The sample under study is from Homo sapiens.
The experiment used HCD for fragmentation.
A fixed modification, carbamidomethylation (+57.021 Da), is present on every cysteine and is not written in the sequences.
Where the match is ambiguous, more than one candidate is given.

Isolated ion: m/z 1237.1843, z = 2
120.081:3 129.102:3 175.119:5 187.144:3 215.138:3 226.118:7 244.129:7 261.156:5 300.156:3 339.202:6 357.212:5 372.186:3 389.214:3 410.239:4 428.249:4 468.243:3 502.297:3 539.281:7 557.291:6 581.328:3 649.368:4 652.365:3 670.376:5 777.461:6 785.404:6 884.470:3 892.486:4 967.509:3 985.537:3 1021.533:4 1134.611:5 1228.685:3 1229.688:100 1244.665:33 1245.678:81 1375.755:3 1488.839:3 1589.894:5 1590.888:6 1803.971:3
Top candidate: AATLAELDVTLQLLEDKFLQNK (confident, 99%)
Modifications: none | Molecular formula: C111H185N27O36 | Cleavages seen: 17 of 21 | Taxon: Homo sapiens | Residues the ladder does not order: A1-T3, Q12-L13, N21-K22
Interpreted peaks:
imm(F)	120.081
y(1)-H2O+	129.102
int. TL-CO	187.144
int. TL	215.138
b(3)-H2O+	226.118
b(3)+	244.129
y(2)+	261.156
b(4)-H2O+	339.202
b(4)+	357.212
y(3)-NH3+	372.186
y(3)+	389.214
b(5)-H2O+	410.239
b(5)+	428.249
y(4)+	502.297
b(6)-H2O+	539.281
b(6)+	557.291
y(5)+	649.368
b(7)-H2O+	652.365
b(7)+	670.376
y(6)+	777.461
b(8)+	785.404
b(9)+	884.470
y(7)+	892.486
b(10)-H2O+	967.509
y(8)+	1021.533
y(9)+	1134.611
y(10)-H2O+	1229.688
y(11)+	1375.755
y(12)+	1488.839
y(13)+	1589.894
y(13)+ iso1	1590.888
y(15)+	1803.971